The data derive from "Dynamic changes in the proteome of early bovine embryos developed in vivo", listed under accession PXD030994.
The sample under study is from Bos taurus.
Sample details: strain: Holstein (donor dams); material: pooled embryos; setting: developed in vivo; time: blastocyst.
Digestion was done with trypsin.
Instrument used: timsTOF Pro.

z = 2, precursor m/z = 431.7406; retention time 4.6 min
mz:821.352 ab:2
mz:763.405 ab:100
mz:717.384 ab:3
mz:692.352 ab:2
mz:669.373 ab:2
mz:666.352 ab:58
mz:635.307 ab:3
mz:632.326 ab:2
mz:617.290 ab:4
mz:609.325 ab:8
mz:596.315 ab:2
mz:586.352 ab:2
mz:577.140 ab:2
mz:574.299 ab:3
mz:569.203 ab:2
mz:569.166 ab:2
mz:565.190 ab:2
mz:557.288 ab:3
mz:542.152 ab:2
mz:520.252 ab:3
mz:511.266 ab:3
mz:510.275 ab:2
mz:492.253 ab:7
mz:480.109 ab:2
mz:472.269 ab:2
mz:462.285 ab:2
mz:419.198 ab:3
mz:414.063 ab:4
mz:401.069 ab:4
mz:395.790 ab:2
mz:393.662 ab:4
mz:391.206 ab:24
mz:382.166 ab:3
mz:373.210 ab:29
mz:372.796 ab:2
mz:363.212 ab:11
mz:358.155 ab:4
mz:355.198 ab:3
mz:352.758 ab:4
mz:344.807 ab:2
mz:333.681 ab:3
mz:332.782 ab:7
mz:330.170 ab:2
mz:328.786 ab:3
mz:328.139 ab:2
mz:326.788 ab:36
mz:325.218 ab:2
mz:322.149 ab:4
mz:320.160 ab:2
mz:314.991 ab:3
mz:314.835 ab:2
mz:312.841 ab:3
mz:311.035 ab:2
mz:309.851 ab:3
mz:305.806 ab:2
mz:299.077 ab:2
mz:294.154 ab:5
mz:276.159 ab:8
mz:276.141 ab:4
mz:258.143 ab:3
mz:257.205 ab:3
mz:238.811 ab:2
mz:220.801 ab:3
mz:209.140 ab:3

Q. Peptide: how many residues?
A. 8 residues.

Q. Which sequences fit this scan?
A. {"VPGVHPEK": 0.99}

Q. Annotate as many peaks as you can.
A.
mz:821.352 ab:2 ?
mz:763.405 ab:100 y7+
mz:717.384 ab:3 ?
mz:692.352 ab:2 ?
mz:669.373 ab:2 ?
mz:666.352 ab:58 y6+
mz:635.307 ab:3 ?
mz:632.326 ab:2 ?
mz:617.290 ab:4 ?
mz:609.325 ab:8 y5+
mz:596.315 ab:2 ?
mz:586.352 ab:2 ?
mz:577.140 ab:2 ?
mz:574.299 ab:3 ?
mz:569.203 ab:2 ?
mz:569.166 ab:2 ?
mz:565.190 ab:2 ?
mz:557.288 ab:3 ?
mz:542.152 ab:2 ?
mz:520.252 ab:3 ?
mz:511.266 ab:3 ?
mz:510.275 ab:2 y4+
mz:492.253 ab:7 y4-H2O+
mz:480.109 ab:2 ?
mz:472.269 ab:2 b5-H2O+
mz:462.285 ab:2 ?
mz:419.198 ab:3 ?
mz:414.063 ab:4 ?
mz:401.069 ab:4 ?
mz:395.790 ab:2 ?
mz:393.662 ab:4 ?
mz:391.206 ab:24 internal PGVH
mz:382.166 ab:3 ?
mz:373.210 ab:29 y3+
mz:372.796 ab:2 ?
mz:363.212 ab:11 ?
mz:358.155 ab:4 ?
mz:355.198 ab:3 y3-H2O+
mz:352.758 ab:4 ?
mz:344.807 ab:2 ?
mz:333.681 ab:3 y6++
mz:332.782 ab:7 ?
mz:330.170 ab:2 ?
mz:328.786 ab:3 ?
mz:328.139 ab:2 ?
mz:326.788 ab:36 ?
mz:325.218 ab:2 ?
mz:322.149 ab:4 ?
mz:320.160 ab:2 ?
mz:314.991 ab:3 ?
mz:314.835 ab:2 ?
mz:312.841 ab:3 ?
mz:311.035 ab:2 ?
mz:309.851 ab:3 ?
mz:305.806 ab:2 ?
mz:299.077 ab:2 ?
mz:294.154 ab:5 internal GVH
mz:276.159 ab:8 y2+
mz:276.141 ab:4 ?
mz:258.143 ab:3 y2-H2O+
mz:257.205 ab:3 ?
mz:238.811 ab:2 ?
mz:220.801 ab:3 ?
mz:209.140 ab:3 ?

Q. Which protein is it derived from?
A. Solute carrier family 2, facilitated glucose transporter member 5 (SLC2A5, P58353), residues 481 to 488.